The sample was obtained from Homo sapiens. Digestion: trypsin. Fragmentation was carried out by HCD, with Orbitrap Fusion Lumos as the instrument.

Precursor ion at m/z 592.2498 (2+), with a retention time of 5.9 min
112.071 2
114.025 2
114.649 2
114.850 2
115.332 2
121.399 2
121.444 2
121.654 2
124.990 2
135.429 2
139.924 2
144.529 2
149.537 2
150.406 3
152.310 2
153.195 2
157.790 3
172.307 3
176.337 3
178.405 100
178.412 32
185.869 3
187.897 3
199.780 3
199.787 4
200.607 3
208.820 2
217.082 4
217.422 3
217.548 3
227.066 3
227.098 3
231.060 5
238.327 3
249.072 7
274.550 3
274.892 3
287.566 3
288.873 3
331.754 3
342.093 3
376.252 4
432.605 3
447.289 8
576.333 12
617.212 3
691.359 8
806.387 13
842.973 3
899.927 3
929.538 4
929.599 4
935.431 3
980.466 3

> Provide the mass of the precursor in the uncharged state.
Evaluating 2 × (m/z − 1.00728) gives 1182.485 Da.

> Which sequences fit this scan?
[TMTpro]-AAEDDEDD
P(correct): 0.99

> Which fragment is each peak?
y2-H2O 231.060
y2 249.072
b1 376.252
b2 447.289
b3 576.333
b4 691.359
b5 806.387
b6 935.431

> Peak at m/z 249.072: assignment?
m/z 249.072, ion y2, the last 2 residues (DD), charge 1+.

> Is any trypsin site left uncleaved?
No site was missed.

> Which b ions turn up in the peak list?
b1, b2, b3, b4, b5 and b6.

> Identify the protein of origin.
Prothymosin alpha (PTMA, P06454), residues 91 to 98.